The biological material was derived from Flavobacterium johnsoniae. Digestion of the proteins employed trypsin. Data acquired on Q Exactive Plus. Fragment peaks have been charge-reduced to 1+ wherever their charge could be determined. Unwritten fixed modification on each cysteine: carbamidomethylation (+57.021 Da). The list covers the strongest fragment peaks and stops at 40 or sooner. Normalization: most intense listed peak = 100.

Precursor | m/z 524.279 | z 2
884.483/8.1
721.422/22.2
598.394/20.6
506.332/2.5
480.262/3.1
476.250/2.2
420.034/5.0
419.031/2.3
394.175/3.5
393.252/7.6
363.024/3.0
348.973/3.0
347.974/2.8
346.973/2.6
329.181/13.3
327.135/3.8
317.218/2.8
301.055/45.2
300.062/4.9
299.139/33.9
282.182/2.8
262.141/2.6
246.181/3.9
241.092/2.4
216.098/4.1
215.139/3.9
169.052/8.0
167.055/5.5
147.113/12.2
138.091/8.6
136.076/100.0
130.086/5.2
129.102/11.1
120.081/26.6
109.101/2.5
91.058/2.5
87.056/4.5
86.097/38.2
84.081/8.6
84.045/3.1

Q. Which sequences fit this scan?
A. YYTNIFVK (very high, 99%)

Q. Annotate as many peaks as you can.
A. 147.113 (y1); 246.181 (y2); 393.252 (y3); 506.332 (y4); 721.422 (y6); 884.483 (y7); 327.135 (b2); 129.102 (y1-H2O); 130.086 (y1-NH3); 299.139 (a2); 216.098 (int(TN)); 329.181 (int(TNI)); 476.250 (int(TNIF)); 84.081 (K-NH3 immonium); 86.097 (L/I immonium); 87.056 (N immonium); 120.081 (F immonium); 136.076 (Y immonium)